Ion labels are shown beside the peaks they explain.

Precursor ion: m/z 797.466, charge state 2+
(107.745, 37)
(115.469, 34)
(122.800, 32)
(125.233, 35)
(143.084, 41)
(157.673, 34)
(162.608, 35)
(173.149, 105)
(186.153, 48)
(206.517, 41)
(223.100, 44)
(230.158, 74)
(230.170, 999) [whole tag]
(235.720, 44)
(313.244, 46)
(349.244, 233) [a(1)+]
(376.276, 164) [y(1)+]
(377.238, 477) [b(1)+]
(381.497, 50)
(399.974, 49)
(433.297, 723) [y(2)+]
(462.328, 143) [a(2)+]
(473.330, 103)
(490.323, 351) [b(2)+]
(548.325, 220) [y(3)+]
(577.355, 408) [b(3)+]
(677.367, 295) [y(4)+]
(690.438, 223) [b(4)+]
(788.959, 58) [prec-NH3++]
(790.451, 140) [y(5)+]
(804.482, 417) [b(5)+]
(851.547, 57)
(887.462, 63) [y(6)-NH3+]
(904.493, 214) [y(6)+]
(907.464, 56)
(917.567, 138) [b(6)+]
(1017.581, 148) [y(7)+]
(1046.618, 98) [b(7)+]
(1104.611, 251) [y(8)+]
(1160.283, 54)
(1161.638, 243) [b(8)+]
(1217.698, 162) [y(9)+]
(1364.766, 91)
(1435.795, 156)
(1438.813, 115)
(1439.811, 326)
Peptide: [+229.1629]-FISLNIEDGK[+229.1629]
Chance of being right: 99%
Alternative assignments: none close
Elemental formula: C67[13C]8H122N14[15N]2O21
Matched intensity: 78%
Precursor neutral mass: 1592.917 Da

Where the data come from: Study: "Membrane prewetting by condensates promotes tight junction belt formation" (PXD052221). Sample organism: Canis lupus familiaris. Sample conditions: strain: MDCK-II. Peptides were generated by digestion with trypsin. Instrument | Orbitrap Fusion Lumos.